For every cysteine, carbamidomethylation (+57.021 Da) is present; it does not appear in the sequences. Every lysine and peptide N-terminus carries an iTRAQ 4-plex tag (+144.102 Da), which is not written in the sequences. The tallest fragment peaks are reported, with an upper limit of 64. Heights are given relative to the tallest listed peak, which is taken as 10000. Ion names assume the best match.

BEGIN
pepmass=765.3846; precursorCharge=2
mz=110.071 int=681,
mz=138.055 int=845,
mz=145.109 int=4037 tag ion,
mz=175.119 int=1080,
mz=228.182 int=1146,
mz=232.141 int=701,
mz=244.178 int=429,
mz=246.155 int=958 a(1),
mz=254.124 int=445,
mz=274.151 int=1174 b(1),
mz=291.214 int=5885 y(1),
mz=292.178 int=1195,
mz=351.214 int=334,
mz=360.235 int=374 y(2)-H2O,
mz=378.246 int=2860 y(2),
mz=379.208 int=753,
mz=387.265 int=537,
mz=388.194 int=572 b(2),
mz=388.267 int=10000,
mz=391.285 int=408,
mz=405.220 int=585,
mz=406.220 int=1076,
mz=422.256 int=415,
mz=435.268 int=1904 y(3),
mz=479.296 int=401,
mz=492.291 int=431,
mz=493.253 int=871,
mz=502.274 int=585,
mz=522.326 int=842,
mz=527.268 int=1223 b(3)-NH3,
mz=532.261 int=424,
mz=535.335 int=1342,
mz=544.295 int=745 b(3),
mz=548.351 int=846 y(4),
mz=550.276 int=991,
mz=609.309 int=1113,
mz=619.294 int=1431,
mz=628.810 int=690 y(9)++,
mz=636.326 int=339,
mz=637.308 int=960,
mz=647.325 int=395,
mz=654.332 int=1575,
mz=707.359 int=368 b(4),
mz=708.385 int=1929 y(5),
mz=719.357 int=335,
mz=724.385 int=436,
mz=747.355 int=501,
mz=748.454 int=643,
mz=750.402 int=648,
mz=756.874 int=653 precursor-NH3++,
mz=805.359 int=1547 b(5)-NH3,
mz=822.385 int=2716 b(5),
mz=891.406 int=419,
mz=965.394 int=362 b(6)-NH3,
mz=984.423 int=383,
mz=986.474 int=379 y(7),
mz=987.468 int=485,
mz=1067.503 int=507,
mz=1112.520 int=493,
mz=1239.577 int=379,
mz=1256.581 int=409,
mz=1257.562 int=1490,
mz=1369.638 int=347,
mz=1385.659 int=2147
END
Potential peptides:
  ENRYDCLGSK [0.99]
Mods: only the fixed ones | Elemental formula: C58[13C]6H104N18[15N]2O21S | Monoisotopic mass: 1528.7548 Da | Cleavages seen: 9 of 9 | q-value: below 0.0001 | Source protein: Outer dense fiber protein 1 (Odf1, Q61999) | Precursor neutral mass: 1528.755 Da

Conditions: Species of origin: Mus musculus. The sample: material: sperm; itraq mix: Cmtm4 knockout and wild type. Digestion: trypsin. Spectrometer: Q Exactive.